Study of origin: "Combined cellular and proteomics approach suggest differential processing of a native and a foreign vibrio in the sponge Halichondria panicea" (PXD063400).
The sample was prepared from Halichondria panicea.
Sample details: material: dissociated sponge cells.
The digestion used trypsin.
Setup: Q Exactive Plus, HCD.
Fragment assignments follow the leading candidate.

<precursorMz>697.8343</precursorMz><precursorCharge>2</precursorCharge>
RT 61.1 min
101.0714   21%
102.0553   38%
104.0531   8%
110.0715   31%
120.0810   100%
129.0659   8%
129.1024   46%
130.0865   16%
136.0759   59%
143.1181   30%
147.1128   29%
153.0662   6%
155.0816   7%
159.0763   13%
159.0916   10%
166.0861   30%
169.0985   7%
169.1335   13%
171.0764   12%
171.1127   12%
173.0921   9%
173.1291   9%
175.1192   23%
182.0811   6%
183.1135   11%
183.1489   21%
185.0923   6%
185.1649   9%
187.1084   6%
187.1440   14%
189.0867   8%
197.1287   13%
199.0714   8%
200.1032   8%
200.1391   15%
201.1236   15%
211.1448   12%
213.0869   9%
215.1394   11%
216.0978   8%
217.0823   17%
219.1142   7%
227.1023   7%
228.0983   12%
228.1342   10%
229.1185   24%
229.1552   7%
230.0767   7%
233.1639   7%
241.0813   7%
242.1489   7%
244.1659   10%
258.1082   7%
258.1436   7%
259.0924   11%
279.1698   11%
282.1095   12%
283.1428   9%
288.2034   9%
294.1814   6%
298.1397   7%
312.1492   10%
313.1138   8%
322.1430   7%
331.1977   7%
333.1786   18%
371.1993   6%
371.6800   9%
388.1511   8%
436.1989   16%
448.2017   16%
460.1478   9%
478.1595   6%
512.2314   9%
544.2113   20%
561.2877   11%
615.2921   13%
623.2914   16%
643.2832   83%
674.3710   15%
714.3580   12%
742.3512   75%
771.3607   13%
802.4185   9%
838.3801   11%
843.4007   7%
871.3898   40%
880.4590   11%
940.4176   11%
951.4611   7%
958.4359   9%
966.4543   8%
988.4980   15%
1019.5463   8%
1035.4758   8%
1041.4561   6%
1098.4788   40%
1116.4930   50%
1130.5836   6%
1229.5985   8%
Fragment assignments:
102.0553 → immonium E
110.0715 → immonium H
120.0810 → immonium F
136.0759 → immonium Y
166.0861 → y1
279.1698 → y2
322.1430 → b6^2
371.6800 → b7^2
436.1989 → b8^2
544.2113 → b5
615.2921 → b12^2
643.2832 → b6
714.3580 → a7
742.3512 → b7
843.4007 → a8
871.3898 → b8
940.4176 → b9-H2O
958.4359 → b9
1041.4561 → b10-H2O
1098.4788 → b11-H2O
1116.4930 → b11
1229.5985 → b12
Best candidate: HGADYVVESTGIF (almost certain, 99%)
PTMs: none; Formula: C63H91N15O21; Theoretical neutral mass: 1393.6514 Da; Precursor mass error: +1.9 ppm; Intensity explained: 43%; Bonds covered: 7 of 12; Protein: Glyceraldehyde-3-phosphate dehydrogenase (A0A6C0SMU3); Protein positions: 151-163; Peptide ends: one end was not made by the enzyme